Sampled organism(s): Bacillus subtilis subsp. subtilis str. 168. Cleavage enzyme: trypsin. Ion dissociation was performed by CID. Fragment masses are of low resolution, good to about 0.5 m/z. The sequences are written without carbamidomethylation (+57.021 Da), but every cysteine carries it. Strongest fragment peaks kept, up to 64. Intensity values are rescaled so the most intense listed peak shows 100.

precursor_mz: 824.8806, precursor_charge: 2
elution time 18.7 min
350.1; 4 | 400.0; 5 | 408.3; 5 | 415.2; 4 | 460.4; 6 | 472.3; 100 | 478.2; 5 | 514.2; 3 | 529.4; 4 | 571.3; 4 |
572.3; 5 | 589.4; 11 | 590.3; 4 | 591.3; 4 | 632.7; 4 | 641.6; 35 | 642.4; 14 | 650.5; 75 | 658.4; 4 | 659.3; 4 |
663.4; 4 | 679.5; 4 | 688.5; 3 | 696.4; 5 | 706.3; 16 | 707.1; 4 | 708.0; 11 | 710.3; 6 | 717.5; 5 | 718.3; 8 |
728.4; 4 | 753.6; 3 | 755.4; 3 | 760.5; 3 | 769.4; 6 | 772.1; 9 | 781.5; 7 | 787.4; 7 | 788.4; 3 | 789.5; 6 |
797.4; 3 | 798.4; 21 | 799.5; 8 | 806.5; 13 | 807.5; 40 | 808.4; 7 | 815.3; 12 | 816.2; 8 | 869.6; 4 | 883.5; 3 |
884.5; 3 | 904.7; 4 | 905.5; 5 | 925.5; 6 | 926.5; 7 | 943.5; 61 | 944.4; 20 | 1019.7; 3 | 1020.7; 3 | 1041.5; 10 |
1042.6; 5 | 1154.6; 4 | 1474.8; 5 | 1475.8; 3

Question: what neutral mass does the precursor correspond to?
1647.747 Da, i.e. (m/z − 1.00728) × 2.

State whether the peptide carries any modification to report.
Modifications to report: none.

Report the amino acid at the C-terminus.
Arginine [R].

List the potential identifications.
AYDQIDGAPEERER
Confidence: 99%

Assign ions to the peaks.
589.4 -> y4+; 718.3 -> y5+; 943.5 -> y8+; 472.3 -> y8++; 650.5 -> y11++; 708.0 -> y12++; 789.5 -> y13++; 350.1 -> b3+; 478.2 -> b4+; 591.3 -> b5+; 706.3 -> b6+; 1474.8 -> b13+; 571.3 -> y4-H2O+; 572.3 -> y4-NH3+; 797.4 -> y6-H2O+; 798.4 -> y6-NH3+; 925.5 -> y8-H2O+; 926.5 -> y8-NH3+; 1041.5 -> y9-NH3+; 1154.6 -> y10-NH3+; 688.5 -> b6-H2O+; 590.3 -> y4+ 13C; 707.1 -> b6+ 13C; 799.5 -> y6-NH3+ 13C; 944.4 -> y8+ 13C; 1475.8 -> b13+ 13C

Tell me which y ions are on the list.
y4, y5, y8, y11, y12 and y13.

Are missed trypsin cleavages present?
1 (after R12).